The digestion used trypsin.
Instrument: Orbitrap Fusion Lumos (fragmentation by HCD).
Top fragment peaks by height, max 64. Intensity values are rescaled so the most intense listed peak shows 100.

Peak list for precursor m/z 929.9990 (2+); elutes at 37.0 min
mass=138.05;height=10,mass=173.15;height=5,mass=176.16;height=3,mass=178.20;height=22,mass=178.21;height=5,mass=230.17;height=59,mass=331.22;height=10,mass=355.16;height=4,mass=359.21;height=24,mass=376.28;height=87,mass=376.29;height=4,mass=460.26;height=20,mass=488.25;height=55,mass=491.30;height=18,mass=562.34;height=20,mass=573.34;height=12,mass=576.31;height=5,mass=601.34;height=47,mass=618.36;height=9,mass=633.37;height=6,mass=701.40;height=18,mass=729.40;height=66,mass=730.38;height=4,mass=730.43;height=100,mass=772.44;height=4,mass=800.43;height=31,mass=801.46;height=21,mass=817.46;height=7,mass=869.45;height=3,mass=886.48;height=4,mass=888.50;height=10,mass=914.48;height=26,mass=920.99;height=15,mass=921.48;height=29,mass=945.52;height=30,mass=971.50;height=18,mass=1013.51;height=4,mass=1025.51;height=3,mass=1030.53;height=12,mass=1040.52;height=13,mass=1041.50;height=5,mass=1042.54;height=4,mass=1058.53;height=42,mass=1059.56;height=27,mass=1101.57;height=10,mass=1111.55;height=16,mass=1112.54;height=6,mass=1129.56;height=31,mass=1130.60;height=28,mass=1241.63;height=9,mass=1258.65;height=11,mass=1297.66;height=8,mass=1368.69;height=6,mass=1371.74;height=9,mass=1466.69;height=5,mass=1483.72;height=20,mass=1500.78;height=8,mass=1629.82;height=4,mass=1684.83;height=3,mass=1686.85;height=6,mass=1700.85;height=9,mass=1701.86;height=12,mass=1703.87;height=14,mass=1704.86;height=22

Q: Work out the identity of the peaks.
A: 376.28: y1 +K[TMT6plex], 491.30: y2 +D, 562.34: y3 +A, 633.37: y4 +A, 730.43: y5 +P, 801.46: y6 +A, 888.50: y7 +S, 945.52: y8 +G, 1059.56: y9 +N, 1130.60: y10 +A, 1258.65: y11 +Q, 1371.74: y12 +L, 1500.78: y13 +E, 359.21: b1 +[TMT6plex]-E, 488.25: b2 +E, 601.34: b3 +L, 729.40: b4 +Q, 800.43: b5 +A, 914.48: b6 +N, 971.50: b7 +G, 1058.53: b8 +S, 1129.56: b9 +A, 1297.66: b11 +PA, 1368.69: b12 +A, 1483.72: b13 +D, 1042.54: y9-17, 1241.63: y11-17, 1040.52: b8-18, 1041.50: b8-17, 1111.55: b9-18, 1112.54: b9-17, 1466.69: b13-17, 331.22: a1, 460.26: a2, 573.34: a3, 701.40: a4, 772.44: a5, 886.48: a6, 1030.53: a8, 1101.57: a9, 920.99: precursor-18^2, 921.48: precursor-17^2, 355.16: int. PAAD, 230.17: intact tag

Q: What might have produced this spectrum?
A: [TMT6plex]-EELQANGSAPAADK[TMT6plex]
Estimated confidence: high, 99%

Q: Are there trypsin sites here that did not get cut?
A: No missed sites.

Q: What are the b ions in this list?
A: b1, b2, b3, b4, b5, b6, b7, b8, b9, b11, b12 and b13.

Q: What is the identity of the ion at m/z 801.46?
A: It is y6 at m/z 801.46: the last 6 residues (APAADK), charge 1+.

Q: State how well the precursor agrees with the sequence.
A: By calculation the m/z is 929.9992, which means an error of -0.2 ppm.